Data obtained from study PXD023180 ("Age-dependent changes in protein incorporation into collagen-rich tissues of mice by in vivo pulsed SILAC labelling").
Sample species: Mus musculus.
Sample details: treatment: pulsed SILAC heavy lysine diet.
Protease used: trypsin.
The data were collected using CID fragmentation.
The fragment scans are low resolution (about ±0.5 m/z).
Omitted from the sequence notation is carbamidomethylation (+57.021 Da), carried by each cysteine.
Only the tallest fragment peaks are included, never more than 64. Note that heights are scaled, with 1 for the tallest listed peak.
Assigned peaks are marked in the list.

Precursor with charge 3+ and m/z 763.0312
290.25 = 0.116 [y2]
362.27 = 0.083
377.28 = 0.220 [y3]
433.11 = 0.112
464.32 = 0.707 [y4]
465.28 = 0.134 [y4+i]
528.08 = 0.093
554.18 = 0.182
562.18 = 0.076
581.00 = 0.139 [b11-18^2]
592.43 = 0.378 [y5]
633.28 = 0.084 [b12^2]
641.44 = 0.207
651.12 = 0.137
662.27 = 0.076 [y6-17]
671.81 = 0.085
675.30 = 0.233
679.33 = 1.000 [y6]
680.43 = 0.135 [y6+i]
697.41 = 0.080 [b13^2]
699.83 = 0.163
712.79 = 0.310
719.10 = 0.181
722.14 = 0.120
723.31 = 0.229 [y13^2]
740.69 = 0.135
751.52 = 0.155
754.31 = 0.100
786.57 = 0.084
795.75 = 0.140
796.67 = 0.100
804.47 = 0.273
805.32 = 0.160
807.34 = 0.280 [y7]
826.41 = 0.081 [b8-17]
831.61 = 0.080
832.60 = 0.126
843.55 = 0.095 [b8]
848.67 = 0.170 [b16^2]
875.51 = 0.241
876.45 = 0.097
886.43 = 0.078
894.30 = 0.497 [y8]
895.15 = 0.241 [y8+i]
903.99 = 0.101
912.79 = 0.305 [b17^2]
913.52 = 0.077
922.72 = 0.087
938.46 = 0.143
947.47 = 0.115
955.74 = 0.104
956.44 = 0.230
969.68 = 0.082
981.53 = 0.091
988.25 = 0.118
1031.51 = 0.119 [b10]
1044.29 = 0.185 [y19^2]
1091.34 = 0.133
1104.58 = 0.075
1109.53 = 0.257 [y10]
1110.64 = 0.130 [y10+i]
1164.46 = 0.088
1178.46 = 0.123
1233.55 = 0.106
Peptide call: SILKEQGSTSFSQSQSQSSRD [0.99]
Molecular formula: C92H151N29O39
Bonds covered: 12 of 20
Stretches of unproven order: S1-I2, L3-S8, T9-S10, R20-D21